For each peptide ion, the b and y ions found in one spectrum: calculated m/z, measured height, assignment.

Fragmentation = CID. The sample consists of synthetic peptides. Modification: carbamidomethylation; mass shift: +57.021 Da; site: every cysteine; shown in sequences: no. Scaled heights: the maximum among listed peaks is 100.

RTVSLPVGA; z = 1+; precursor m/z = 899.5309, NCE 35
258.156 = 2 b2, 343.198 = 21 y4, 357.224 = 6 b3, 444.257 = 13 b4, 456.282 = 3 y5,
543.314 = 1 y6, 557.341 = 19 b5, 642.382 = 2 y7, 654.393 = 9 b6, 743.430 = 1 y8,
753.462 = 12 b7, 810.483 = 100 b8

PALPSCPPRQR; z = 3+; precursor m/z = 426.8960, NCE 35
152.092 = 1 y2²⁺, 169.097 = 23 b2, 175.119 = 1 y1, 230.143 = 1 y3²⁺, 282.181 = 17 b3,
303.178 = 1 y2, 327.196 = 1 y5²⁺, 379.234 = 1 b4, 407.211 = 2 y6²⁺, 450.727 = 3 y7²⁺,
459.279 = 1 y3, 466.266 = 1 b5, 499.253 = 100 y8²⁺, 552.785 = 1 b10²⁺, 555.795 = 39 y9²⁺,
556.331 = 24 y4, 591.314 = 13 y10²⁺, 626.297 = 1 b6, 653.384 = 1 y5, 723.349 = 1 b7,
813.415 = 1 y6, 900.447 = 1 y7

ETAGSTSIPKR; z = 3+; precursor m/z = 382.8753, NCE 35
152.111 = 1 y2²⁺, 175.119 = 11 y1, 231.098 = 2 b2, 257.179 = 10 y4²⁺, 300.695 = 12 y5²⁺,
302.135 = 26 b3, 351.219 = 65 y6²⁺, 394.735 = 43 y7²⁺, 400.267 = 4 y3, 423.246 = 100 y8²⁺,
446.188 = 7 b5, 458.764 = 52 y9²⁺, 509.288 = 3 y10²⁺, 513.351 = 2 y4, 547.236 = 1 b6,
600.383 = 1 y5, 634.268 = 1 b7, 701.430 = 1 y6, 747.352 = 1 b8, 845.484 = 1 y8

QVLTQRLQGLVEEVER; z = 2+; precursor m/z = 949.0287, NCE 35
304.162 = 3 y2, 341.218 = 4 b3, 403.230 = 32 y3, 442.266 = 2 b4, 484.288 = 2 b8²⁺,
512.799 = 1 b9²⁺, 532.273 = 54 y4, 569.341 = 4 b10²⁺, 570.325 = 4 b5, 586.320 = 3 y10²⁺,
618.875 = 3 b11²⁺, 661.315 = 19 y5, 664.370 = 9 y11²⁺, 683.396 = 4 b12²⁺, 726.426 = 16 b6,
728.399 = 12 y12²⁺, 760.384 = 25 y6, 778.923 = 8 y13²⁺, 797.452 = 5 b14²⁺, 835.465 = 18 y14²⁺,
839.510 = 24 b7, 861.973 = 7 b15²⁺, 873.468 = 19 y7, 930.489 = 100 y8, 967.568 = 21 b8,
1024.590 = 9 b9, 1058.548 = 36 y9, 1137.674 = 22 b10, 1171.632 = 57 y10, 1236.742 = 23 b11,
1327.733 = 8 y11, 1365.785 = 60 b12, 1455.791 = 1 y12, 1494.828 = 39 b13, 1556.839 = 1 y13,
1593.896 = 13 b14, 1669.923 = 1 y14, 1722.938 = 53 b15, 1768.992 = 1 y15

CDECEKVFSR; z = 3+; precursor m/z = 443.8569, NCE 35
175.119 = 6 y1, 205.113 = 5 y3²⁺, 254.648 = 5 y4²⁺, 262.151 = 21 y2, 276.065 = 14 b2,
318.695 = 15 y5²⁺, 383.216 = 8 y6²⁺, 405.107 = 8 b3, 409.219 = 93 y3, 411.641 = 8 b6²⁺,
461.176 = 6 b7²⁺, 463.232 = 33 y7²⁺, 508.288 = 37 y4, 527.753 = 100 y8²⁺, 565.138 = 4 b4,
578.226 = 1 b9²⁺, 585.266 = 43 y9²⁺, 636.383 = 4 y5, 694.181 = 9 b5, 765.425 = 2 y6,
822.276 = 6 b6, 921.344 = 1 b7, 925.456 = 1 y7, 1054.499 = 1 y8, 1068.412 = 1 b8

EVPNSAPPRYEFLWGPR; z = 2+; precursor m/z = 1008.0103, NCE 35
326.171 = 1 b3, 329.193 = 1 y3, 440.214 = 1 b4, 515.273 = 2 y4, 527.246 = 1 b5,
534.269 = 1 y8²⁺, 556.280 = 1 b10²⁺, 598.283 = 1 b6, 612.320 = 1 y9²⁺, 628.357 = 2 y5,
660.846 = 1 y10²⁺, 694.336 = 1 b12²⁺, 695.336 = 1 b7, 709.372 = 18 y11²⁺, 744.891 = 6 y12²⁺,
750.878 = 1 b13²⁺, 775.425 = 21 y6, 788.407 = 6 y13²⁺, 792.389 = 1 b8, 845.428 = 1 y14²⁺,
893.955 = 20 y15²⁺, 904.468 = 3 y7, 920.954 = 1 b16²⁺, 943.489 = 100 y16²⁺, 948.490 = 4 b9,
1067.531 = 8 y8, 1111.553 = 2 b10, 1223.632 = 2 y9, 1240.596 = 13 b11, 1320.685 = 1 y10,
1387.664 = 2 b12, 1417.738 = 3 y11, 1488.775 = 1 y12, 1500.748 = 4 b13, 1575.807 = 1 y13,
1686.828 = 5 b14, 1689.850 = 1 y14, 1743.849 = 3 b15, 1786.902 = 1 y15, 1840.902 = 3 b16

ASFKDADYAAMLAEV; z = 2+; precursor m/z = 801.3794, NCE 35
247.129 = 3 y2, 306.145 = 1 b3, 318.166 = 6 y3, 368.169 = 1 b7²⁺, 431.250 = 7 y4,
434.240 = 1 b4, 485.219 = 2 b9²⁺, 520.738 = 7 b10²⁺, 549.267 = 2 b5, 562.291 = 10 y5,
586.258 = 23 b11²⁺, 620.304 = 7 b6, 633.328 = 13 y6, 642.800 = 51 b12²⁺, 648.811 = 2 y12²⁺,
678.319 = 57 b13²⁺, 704.365 = 10 y7, 722.345 = 3 y13²⁺, 735.331 = 19 b7, 742.840 = 100 b14²⁺,
867.428 = 6 y8, 898.394 = 19 b8, 969.431 = 20 b9, 982.455 = 2 y9, 1040.468 = 31 b10,
1053.492 = 2 y10, 1168.519 = 1 y11, 1171.509 = 35 b11, 1284.593 = 29 b12, 1296.614 = 1 y12,
1355.630 = 20 b13, 1443.682 = 1 y13, 1484.673 = 1 b14

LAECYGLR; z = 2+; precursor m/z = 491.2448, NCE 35
175.119 = 12 y1, 185.128 = 30 b2, 254.648 = 1 y4²⁺, 288.203 = 6 y2, 314.171 = 9 b3,
334.663 = 1 y5²⁺, 345.224 = 30 y3, 399.184 = 35 y6²⁺, 434.703 = 17 y7²⁺, 474.202 = 12 b4,
508.288 = 26 y4, 637.265 = 7 b5, 668.318 = 43 y5, 694.286 = 2 b6, 797.361 = 100 y6,
807.371 = 5 b7, 868.398 = 20 y7

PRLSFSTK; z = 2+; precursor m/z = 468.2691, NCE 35
147.113 = 29 y1, 227.642 = 1 b4²⁺, 248.160 = 26 y2, 254.161 = 24 b2, 285.150 = 1 y5²⁺,
301.176 = 2 b5²⁺, 335.193 = 21 y3, 344.692 = 4 b6²⁺, 367.245 = 4 b3, 395.216 = 3 b7²⁺,
419.743 = 13 y7²⁺, 454.277 = 22 b4, 482.261 = 8 y4, 569.293 = 8 y5, 601.346 = 57 b5,
682.377 = 34 y6, 688.378 = 64 b6, 789.425 = 100 b7, 838.478 = 2 y7

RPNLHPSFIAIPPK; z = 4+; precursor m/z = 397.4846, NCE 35
127.584 = 1 b2²⁺, 147.113 = 2 y1, 171.113 = 4 y3²⁺, 227.655 = 3 y4²⁺, 239.138 = 1 b6³⁺,
241.148 = 1 b4²⁺, 244.166 = 2 y2, 254.161 = 1 b2, 263.173 = 3 y5²⁺, 268.149 = 1 b7³⁺,
309.677 = 1 b5²⁺, 317.172 = 1 b8³⁺, 319.715 = 1 y6²⁺, 341.218 = 47 y3, 354.866 = 2 b9³⁺,
358.204 = 1 b6²⁺, 368.204 = 1 b3, 369.550 = 10 y10³⁺, 393.250 = 1 y7²⁺, 407.245 = 2 y11³⁺,
416.240 = 33 b11³⁺, 445.259 = 1 y12³⁺, 448.591 = 1 b12³⁺, 454.302 = 8 y4, 475.254 = 12 b8²⁺,
477.610 = 1 y13³⁺, 481.288 = 1 b4, 485.292 = 3 y9²⁺, 525.340 = 9 y5, 531.796 = 20 b9²⁺,
553.821 = 1 y10²⁺, 567.314 = 100 b10²⁺, 610.364 = 1 y11²⁺, 618.347 = 1 b5, 623.856 = 3 b11²⁺,
638.424 = 1 y6, 667.385 = 1 y12²⁺, 672.383 = 1 b12²⁺, 715.400 = 1 b6, 785.492 = 1 y7,
802.432 = 1 b7, 949.500 = 1 b8, 969.577 = 1 y9, 1062.584 = 1 b9